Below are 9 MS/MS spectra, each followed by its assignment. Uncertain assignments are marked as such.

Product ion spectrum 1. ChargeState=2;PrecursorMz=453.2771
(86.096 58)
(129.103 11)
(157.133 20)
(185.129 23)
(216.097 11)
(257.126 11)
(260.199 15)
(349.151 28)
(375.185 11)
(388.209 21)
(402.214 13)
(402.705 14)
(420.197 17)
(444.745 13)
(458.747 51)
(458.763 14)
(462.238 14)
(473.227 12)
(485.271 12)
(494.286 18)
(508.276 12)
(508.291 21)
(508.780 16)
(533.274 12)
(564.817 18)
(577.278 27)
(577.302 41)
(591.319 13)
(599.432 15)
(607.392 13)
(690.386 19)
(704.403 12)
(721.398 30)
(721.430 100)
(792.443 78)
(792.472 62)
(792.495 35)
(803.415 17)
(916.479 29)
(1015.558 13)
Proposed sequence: IANAYIIK (confidence 0.99)
Labelled peaks:
- Imm-L/I, 86.096
- y1-18, 129.103
- a2, 157.133
- b2, 185.129
- internal ANA, 257.126
- y2, 260.199
- internal NAY, 349.151
- internal NAYI, 462.238
- b5, 533.274
- y5, 607.392
- y6-17, 704.403
- y6, 721.430
- y7, 792.472

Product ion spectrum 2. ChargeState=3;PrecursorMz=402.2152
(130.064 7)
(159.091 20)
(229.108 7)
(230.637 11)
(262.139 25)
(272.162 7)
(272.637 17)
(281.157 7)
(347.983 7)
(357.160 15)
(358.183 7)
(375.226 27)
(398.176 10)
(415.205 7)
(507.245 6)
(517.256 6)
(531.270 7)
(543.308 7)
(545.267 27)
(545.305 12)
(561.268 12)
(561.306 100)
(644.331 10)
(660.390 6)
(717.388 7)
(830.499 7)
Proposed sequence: LTC[Carbamidomethyl]LGVWLDK (confidence 0.99)
Labelled peaks:
- Imm-W, 159.091
- y2, 262.139
- y4-17(2+), 272.637
- y4(2+), 281.157
- b3-18, 357.160
- y3, 375.226
- b5, 545.267
- y4, 561.306
- b6, 644.331
- y6, 717.388

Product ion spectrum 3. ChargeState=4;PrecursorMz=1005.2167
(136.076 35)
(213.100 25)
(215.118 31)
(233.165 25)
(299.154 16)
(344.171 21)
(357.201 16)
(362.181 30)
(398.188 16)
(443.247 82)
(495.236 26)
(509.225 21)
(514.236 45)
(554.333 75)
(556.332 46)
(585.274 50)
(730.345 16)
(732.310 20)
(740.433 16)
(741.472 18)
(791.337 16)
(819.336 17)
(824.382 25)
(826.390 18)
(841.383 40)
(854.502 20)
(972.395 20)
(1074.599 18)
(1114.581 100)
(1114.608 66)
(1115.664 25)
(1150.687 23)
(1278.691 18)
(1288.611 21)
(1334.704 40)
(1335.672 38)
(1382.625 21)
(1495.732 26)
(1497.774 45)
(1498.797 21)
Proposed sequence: GGGAAEAAQQPSYVYSC[Carbamidomethyl]DPYTLAYYGYPYNALIGPNR (confidence 0.60); none of these (confidence 0.40)
Labelled peaks:
- Imm-Y, 136.076
- y4, 443.247
- b7, 514.236
- y5, 556.332
- b8, 585.274
- y7, 740.433
- b10, 841.383
- y8, 854.502
- y10, 1114.608
- y12, 1334.704
- y13, 1497.774

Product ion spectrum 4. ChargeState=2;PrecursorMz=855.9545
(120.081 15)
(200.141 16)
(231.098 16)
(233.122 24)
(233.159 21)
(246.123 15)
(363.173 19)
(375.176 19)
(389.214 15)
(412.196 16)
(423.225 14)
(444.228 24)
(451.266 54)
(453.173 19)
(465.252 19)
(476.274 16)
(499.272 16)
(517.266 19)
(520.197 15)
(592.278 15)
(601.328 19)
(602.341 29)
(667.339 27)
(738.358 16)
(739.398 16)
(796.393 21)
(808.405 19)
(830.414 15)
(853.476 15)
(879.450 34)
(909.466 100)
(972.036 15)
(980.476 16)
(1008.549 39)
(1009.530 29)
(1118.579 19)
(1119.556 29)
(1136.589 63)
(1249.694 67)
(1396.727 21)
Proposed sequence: VSQFLQVLETDLYR (confidence 0.99)
Labelled peaks:
- Imm-F, 120.081
- internal ET, 231.098
- b4-18, 444.228
- y3, 451.266
- y5, 667.339
- y6, 796.393
- y7, 909.466
- y8, 1008.549
- y9-18, 1118.579
- y9-17, 1119.556
- y9, 1136.589
- y10, 1249.694
- y11, 1396.727

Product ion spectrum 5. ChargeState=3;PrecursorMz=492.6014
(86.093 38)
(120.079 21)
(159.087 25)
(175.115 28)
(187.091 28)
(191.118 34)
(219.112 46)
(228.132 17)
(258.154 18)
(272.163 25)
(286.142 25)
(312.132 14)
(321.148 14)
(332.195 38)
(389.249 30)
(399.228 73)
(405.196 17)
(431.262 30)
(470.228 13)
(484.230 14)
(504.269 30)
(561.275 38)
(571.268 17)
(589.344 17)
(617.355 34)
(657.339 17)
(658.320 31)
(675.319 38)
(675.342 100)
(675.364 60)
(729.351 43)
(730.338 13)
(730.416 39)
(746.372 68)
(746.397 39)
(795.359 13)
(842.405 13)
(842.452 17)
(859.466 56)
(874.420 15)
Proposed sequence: AFIVWLANGDTLR (confidence 0.99)
Labelled peaks:
- Imm-L/I, 86.093
- Imm-F, 120.079
- y1, 175.115
- a2, 191.118
- b2, 219.112
- b3, 332.195
- y3, 389.249
- b4, 431.262
- y4, 504.269
- a5, 589.344
- b5, 617.355
- y6-18, 657.339
- y6-17, 658.320
- y6, 675.342
- y7-17, 729.351
- b6, 730.416
- y7, 746.372
- y8-17, 842.452
- y8, 859.466

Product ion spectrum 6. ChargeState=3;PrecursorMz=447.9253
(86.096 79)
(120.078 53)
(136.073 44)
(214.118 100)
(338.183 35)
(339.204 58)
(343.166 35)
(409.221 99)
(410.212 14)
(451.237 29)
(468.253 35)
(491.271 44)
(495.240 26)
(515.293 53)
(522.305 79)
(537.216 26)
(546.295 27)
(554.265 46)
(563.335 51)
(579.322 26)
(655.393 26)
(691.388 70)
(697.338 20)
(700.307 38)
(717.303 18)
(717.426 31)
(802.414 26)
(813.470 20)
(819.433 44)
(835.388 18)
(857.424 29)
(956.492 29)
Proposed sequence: GGVVPLQQFLQR (confidence 0.90)
Labelled peaks:
- Imm-L/I, 86.096
- b3, 214.118
- internal PLQ, 339.204
- y8(2+), 515.293
- y4-17, 546.295
- y4, 563.335
- y5, 691.388
- y6-17, 802.414
- y6, 819.433

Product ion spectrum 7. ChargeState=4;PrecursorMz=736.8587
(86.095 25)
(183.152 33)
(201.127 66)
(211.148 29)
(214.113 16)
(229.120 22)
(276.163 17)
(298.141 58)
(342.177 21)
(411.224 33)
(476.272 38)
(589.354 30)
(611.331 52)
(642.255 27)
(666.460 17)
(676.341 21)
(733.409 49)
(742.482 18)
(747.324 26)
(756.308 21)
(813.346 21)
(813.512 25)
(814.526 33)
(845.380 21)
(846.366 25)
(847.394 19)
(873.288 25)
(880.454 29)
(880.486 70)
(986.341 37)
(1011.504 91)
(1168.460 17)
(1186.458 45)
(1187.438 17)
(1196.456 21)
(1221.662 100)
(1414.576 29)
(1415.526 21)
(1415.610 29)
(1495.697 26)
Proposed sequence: DISILQC[Carbamidomethyl]HGDC[Carbamidomethyl]DPLVPLMFGSLTVEK (confidence 0.90)
Labelled peaks:
- Imm-L/I, 86.095
- a2, 201.127
- b2, 229.120
- b3-18, 298.141
- b4-18, 411.224
- y4, 476.272
- y5, 589.354
- y11(2+), 611.331
- y7, 733.409
- b13-18(2+), 747.324
- b13(2+), 756.308
- y8, 880.486
- y9, 1011.504
- y11, 1221.662
- b12, 1414.576

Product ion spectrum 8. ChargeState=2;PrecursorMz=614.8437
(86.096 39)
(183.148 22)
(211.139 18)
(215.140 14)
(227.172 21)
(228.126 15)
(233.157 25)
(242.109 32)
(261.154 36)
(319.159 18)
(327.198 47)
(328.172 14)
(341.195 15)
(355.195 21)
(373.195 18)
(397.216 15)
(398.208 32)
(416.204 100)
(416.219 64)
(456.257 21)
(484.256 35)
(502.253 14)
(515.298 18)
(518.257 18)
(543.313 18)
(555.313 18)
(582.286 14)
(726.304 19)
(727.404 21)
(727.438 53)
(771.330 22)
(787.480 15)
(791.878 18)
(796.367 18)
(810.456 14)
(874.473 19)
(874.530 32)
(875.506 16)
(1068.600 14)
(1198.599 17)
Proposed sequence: ILAGDKLQEGGK (confidence 0.90)
Labelled peaks:
- Imm-L/I, 86.096
- b2, 227.172
- y3, 261.154
- y5, 518.257
- y8, 874.473

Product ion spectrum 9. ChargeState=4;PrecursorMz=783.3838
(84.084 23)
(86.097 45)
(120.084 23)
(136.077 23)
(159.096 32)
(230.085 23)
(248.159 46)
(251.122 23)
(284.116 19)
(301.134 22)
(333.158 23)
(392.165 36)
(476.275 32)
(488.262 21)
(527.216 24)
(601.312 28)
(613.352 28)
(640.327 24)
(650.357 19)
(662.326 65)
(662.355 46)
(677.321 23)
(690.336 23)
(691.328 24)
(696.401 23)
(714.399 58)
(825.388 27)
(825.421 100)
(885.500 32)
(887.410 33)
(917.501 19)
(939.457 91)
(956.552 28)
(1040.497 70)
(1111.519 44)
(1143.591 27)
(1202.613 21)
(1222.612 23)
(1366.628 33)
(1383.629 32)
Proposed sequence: LTKEEILENWNMFVGSQATNYGEDLTK (confidence 0.90)
Labelled peaks:
- Imm-L/I, 86.097
- Imm-F, 120.084
- Imm-Y, 136.077
- y2, 248.159
- y4, 476.275
- b5, 601.312
- y6, 662.326
- b11-17(2+), 677.321
- b6-18, 696.401
- b6, 714.399
- y7, 825.388
- y8, 939.457
- y9, 1040.497
- y10, 1111.519
- y13-17, 1366.628
- y13, 1383.629

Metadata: Source species: Homo sapiens. The sample was digested using trypsin. Source instrument: TripleTOF 5600.